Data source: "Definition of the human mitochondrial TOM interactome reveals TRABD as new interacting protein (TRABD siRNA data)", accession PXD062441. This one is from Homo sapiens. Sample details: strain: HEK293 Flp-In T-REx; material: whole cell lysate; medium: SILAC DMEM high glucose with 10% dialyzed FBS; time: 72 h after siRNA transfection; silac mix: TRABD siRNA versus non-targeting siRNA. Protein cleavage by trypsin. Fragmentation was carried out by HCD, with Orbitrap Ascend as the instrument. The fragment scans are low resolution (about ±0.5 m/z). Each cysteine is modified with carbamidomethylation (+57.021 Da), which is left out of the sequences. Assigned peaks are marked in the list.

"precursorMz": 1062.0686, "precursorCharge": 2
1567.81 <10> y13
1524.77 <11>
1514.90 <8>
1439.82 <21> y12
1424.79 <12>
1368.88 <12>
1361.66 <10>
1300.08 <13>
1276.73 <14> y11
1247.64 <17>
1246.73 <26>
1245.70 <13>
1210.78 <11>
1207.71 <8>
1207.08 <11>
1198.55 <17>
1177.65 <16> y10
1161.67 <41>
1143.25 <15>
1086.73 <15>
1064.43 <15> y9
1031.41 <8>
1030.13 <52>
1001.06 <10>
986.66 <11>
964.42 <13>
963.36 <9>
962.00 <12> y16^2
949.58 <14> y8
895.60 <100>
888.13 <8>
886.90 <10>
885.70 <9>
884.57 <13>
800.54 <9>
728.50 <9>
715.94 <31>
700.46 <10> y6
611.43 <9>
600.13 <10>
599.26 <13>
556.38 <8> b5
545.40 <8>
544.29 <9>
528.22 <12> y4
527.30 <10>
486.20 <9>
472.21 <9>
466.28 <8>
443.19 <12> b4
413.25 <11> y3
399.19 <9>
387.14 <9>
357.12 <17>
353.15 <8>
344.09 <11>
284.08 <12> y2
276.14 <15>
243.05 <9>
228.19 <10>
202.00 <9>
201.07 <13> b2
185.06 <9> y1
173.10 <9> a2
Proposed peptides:
1. TVLELQYVLDK[Label:13C(6)15N(2)]LGDDEVR[Label:13C(6)15N(4)] - very high
Molecular formula: C81[13C]12H153N17[15N]6O32 | Matched intensity: 22% | Protein match: Caprin-1 (CAPRIN1, Q14444) | Protein's organism: Homo sapiens | Observed mass: 2122.123 Da